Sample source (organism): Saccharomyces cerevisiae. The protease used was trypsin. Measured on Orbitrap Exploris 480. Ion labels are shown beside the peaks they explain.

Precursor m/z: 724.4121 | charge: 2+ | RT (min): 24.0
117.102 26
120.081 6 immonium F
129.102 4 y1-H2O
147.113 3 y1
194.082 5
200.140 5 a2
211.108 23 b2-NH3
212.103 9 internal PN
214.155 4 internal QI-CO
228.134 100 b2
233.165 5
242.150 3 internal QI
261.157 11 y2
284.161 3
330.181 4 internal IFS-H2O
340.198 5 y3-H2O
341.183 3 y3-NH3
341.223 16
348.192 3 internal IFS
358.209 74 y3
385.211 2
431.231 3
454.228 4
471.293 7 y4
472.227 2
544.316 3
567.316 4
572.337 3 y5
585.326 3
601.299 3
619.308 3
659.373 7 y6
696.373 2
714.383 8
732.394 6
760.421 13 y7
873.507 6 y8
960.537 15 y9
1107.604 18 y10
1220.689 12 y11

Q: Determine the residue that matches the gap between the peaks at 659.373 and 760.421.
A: The difference is 101.048, which corresponds to threonine (T), residue mass 101.048.

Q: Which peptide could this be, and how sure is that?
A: VQIFSLTSTIPNK
ID confidence: 0.99

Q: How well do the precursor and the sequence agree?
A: With a calculated m/z of 724.4114, the error comes to +1.0 ppm.

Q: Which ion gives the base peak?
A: You are looking at b2 at m/z 228.134, which corresponds to the first 2 residues (VQ), charge 1+.